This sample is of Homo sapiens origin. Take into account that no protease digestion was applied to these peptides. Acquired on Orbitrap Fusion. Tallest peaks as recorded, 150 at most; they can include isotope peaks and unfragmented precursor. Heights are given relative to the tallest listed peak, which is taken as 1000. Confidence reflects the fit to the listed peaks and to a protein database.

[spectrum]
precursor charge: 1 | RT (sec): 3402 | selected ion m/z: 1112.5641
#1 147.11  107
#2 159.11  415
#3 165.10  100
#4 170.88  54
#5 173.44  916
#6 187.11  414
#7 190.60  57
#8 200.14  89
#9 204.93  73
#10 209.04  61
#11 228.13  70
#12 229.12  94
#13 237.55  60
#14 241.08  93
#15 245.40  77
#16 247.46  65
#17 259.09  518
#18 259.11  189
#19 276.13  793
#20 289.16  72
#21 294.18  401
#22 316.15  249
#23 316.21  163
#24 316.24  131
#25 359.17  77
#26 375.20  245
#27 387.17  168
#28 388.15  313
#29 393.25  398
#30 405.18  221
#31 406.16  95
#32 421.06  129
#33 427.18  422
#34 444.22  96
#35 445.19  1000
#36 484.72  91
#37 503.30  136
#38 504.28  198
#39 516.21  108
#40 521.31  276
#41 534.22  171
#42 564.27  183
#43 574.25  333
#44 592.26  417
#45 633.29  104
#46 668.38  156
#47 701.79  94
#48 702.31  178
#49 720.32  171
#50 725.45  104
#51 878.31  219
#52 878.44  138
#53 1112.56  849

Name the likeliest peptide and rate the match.
#1 SVEEFQVFK [very strong]

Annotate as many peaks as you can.
y1 (147.11), a2 (159.11), b2 (187.11), QV-28 internal (200.14), QV internal (228.13), VE internal (229.12), EE-18 internal (241.08), EE internal (259.09), FQ internal (276.13), y2 (294.18), b3 (316.15), FQV internal (375.20), EFQ-18 internal (387.17), EEF-18 internal (388.15), y3 (393.25), EFQ internal (405.18), EEF internal (406.16), b4-18 (427.18), b4 (445.19), y4-18 (503.30), y4-17 (504.28), y4 (521.31), EEFQ internal (534.22), a5 (564.27), b5-18 (574.25), b5 (592.26), y5 (668.38), b6-18 (702.31), b6 (720.32), prec (1112.56)

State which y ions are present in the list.
y1, y2, y3, y4 and y5.

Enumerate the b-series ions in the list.
b2, b3, b4, b5 and b6.

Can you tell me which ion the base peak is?
m/z 445.19 is due to b4, that is, the first 4 residues (SVEE), charge 1+.